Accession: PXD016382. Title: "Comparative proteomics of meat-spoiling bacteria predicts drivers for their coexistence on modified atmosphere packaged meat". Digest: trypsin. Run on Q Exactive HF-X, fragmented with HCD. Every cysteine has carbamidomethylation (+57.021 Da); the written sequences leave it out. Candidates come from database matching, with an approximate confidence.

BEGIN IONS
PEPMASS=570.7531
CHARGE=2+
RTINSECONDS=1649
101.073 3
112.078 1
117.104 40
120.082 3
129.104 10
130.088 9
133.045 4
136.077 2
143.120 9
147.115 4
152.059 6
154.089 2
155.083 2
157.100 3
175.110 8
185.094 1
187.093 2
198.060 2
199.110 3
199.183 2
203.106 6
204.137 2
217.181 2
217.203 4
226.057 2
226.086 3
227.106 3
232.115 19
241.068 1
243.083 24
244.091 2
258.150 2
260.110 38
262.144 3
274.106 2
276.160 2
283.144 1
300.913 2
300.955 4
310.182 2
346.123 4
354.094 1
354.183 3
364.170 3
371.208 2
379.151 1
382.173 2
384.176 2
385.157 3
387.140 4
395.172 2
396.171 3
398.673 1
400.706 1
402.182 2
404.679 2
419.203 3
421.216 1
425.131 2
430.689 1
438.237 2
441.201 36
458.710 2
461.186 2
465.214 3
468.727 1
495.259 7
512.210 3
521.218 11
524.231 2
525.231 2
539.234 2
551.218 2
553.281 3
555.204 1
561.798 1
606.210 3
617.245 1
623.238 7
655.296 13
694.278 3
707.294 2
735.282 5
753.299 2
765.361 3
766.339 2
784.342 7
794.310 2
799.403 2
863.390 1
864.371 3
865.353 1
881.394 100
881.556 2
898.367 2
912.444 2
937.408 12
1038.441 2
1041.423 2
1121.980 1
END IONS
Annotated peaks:
147.115: y1
310.182: y2
438.237: y3
495.259: y4
655.296: y5
784.342: y6
881.394: y7
441.201: y7^2
1041.423: y8
521.218: y8^2
260.110: b2
129.104: y1-H2O
130.088: y1-NH3
421.216: y3-NH3
863.390: y7-H2O
864.371: y7-NH3
512.210: y8-H2O^2
232.115: a2
199.110: internal PE-CO
227.106: internal PE
346.123: internal CGQ
387.140: internal CPE
101.073: imm(Q)
133.045: imm(C(cam))
136.077: imm(Y)
Best match: VCPECGQYK
Posterior probability: 0.99
Modifications: only the fixed ones; Molecular formula: C47H73N13O16S2; Precursor error: +15.5 ppm; Explained intensity: 54%; Bonds covered: 8 of 8; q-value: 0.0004; Protein match: Large ribosomal subunit protein bL32 (rpmF, A0A1D2KPS4); Protein positions: 42-50; Order not shown by the fragments: none